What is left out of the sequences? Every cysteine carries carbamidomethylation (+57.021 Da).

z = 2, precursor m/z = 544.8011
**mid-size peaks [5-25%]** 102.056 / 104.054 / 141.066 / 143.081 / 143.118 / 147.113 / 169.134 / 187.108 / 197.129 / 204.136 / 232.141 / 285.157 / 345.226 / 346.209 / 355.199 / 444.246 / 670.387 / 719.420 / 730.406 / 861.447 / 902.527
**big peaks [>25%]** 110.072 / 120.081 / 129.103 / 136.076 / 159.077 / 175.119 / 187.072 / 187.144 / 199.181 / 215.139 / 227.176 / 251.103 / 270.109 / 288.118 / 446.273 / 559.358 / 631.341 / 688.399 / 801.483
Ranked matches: {"DATLELTLGR": "99%"}
Modified residues: none
Elemental formula: C46H81N13O17
Explained intensity: 40%
Matched peaks: 102.06 immonium E; 159.08 a2; 175.12 y1; 187.07 b2; 232.14 y2; 270.11 b3-H2O; 288.12 b3; 345.23 y3; 446.27 y4; 559.36 y5; 670.39 y6-H2O; 688.40 y6; 801.48 y7; 902.53 y8

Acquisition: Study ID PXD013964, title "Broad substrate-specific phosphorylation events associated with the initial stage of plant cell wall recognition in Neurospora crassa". Sample source (organism): Neurospora crassa. The sample: strain: FGSC 2489; genotype: wild type; medium: Vogel's salts, pre-grown on 2% sucrose; treatment: D-galacturonic acid + L-rhamnose; dose: 1 mM each; time: 2 minute. Digested with trypsin. Acquisition was done on Q Exactive.